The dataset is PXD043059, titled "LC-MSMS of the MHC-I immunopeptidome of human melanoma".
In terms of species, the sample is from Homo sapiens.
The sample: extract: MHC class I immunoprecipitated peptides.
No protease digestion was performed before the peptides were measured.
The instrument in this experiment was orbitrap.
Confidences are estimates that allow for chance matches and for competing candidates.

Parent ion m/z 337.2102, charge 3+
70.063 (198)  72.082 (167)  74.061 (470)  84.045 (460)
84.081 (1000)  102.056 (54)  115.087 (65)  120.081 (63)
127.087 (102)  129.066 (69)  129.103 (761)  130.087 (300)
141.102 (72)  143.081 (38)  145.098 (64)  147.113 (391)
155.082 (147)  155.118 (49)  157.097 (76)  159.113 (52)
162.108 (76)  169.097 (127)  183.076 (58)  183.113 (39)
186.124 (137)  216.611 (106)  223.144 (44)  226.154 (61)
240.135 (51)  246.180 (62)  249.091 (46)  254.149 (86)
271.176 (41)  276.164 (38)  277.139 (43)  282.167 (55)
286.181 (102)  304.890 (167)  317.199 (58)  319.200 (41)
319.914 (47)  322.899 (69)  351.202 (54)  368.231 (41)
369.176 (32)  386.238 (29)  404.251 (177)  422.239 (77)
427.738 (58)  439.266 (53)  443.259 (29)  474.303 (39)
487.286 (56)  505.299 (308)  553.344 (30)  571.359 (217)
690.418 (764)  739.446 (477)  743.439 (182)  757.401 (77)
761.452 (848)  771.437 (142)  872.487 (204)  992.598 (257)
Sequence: KAAPAPKAQK
Estimated probability: 99%
Modifications: none
Matched intensity: 48%
Bond coverage: 5 of 9
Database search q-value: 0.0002
Protein: Large ribosomal subunit protein eL14 (RPL14, P50914)
Residues: 187-196
Taxon: Homo sapiens
Measured neutral mass: 1008.609 Da
Marked peaks: 70.063 (immonium P), 74.061 (y1^2), 84.045 (immonium Q-NH3), 84.081 (immonium K-NH3), 127.087 (b3-H2O^2), 129.103 (y1-H2O), 130.087 (y1-NH3), 147.113 (y1), 183.113 (b2-NH3), 240.135 (int AAP), 254.149 (b3-NH3), 271.176 (b3), 286.181 (y5^2), 351.202 (b4-NH3), 368.231 (b4), 422.239 (b5-NH3), 439.266 (b5), 474.303 (y4), 571.359 (y5), 739.446 (y7)
Further peaks fit a co-eluting peptide: M[+15.9949]TAGKTGTVK, 3+, precursor 337.18. Ions: 246.180 (y2), 249.091 (b2), 404.251 (y4), 505.299 (y5), 690.418 (y7), 761.452 (y8)